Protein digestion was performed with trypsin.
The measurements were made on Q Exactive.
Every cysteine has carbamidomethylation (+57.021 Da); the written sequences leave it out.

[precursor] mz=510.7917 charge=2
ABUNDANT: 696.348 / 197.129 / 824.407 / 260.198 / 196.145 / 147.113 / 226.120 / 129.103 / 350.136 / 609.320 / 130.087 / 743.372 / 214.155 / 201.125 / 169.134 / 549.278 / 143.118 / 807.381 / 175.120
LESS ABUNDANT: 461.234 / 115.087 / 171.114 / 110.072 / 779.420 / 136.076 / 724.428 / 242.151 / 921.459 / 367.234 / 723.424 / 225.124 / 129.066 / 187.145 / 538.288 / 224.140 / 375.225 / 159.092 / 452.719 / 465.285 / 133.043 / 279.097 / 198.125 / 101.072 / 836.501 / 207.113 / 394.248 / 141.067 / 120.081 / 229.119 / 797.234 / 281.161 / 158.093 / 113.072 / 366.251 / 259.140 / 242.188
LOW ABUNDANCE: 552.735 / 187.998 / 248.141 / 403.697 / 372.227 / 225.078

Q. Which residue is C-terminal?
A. It is lysine (K).

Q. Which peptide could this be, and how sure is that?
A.
1. QLGLAYDLK, almost certain

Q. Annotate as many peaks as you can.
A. y1 at 147.113 | y2 at 260.198 | y3 at 375.225 | y4 at 538.288 | y5 at 609.320 | y7 at 779.420 | b2 at 242.151 | y1-H2O at 129.103 | y1-NH3 at 130.087 | y2-H2O at 242.188 | b2-H2O at 224.140 | b2-NH3 at 225.124 | b3-H2O at 281.161 | b4-H2O at 394.248 | b5-H2O at 465.285 | b7-H2O at 743.372 | a1 at 101.072 | a2 at 214.155 | internal-AYD at 350.136 | immonium Y at 136.076

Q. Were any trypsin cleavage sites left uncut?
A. It has none.